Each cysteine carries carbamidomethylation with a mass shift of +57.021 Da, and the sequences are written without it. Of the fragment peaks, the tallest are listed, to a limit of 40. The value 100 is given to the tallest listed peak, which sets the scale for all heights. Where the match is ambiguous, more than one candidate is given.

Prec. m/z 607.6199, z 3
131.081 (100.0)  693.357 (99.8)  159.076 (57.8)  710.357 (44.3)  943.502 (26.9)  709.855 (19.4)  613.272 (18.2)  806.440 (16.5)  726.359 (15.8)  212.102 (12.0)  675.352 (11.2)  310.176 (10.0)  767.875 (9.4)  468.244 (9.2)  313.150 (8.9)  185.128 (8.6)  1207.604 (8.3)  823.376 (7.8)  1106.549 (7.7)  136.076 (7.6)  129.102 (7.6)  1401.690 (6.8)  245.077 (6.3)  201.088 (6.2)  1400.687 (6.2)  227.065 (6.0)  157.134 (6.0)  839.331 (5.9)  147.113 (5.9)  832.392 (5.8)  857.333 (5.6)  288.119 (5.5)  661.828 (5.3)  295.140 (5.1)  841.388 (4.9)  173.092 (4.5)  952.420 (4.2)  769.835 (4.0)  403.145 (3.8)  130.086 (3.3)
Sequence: SAEDPNTYHIPQGTYK (confidence 99%)
Mods: none; Elemental formula: C80H117N21O28; Theoretical neutral mass: 1819.8377 Da; Bond coverage: 11 of 15; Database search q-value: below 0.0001; Protein match: Pentafunctional AROM polypeptide (SMACR_02366, A0A8S8ZL03); Residues: 615-630; Taxon: Sordaria macrospora; Order not fixed by the main ion series: S1-A2, P5-N6, T7-Y8, G13-T14
Peak labels: a2 at 131.081 | y6 at 693.357 | b2 at 159.076 | y8 at 943.502 | y12^2 at 709.855 | b11^2 at 613.272 | y7 at 806.440 | internal PNTYHI at 726.359 | internal PN at 212.102 | y2 at 310.176 | y4 at 468.244 | internal PNT at 313.150 | y10 at 1207.604 | y14-NH3^2 at 823.376 | imm(Y) at 136.076 | y1-H2O at 129.102 | y12-NH3 at 1401.690 | internal ED at 245.077 | internal AE at 201.088 | y12-H2O at 1400.687 | internal ED-H2O at 227.065 | y1 at 147.113 | b3 at 288.119 | internal PNT-H2O at 295.140 | internal AE-CO at 173.092 | b4 at 403.145 | y1-NH3 at 130.086

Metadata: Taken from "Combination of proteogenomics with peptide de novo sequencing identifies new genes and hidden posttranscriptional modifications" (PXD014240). In terms of species, the sample is from Sordaria macrospora. Sample conditions: strain: R19027 (wild type); genotype: wild type; genome: PRJNA391581; material: mycelium; time: 7 days; medium: BMM liquid medium; method: trypsin digestion, pH 8. Protein cleavage by trypsin.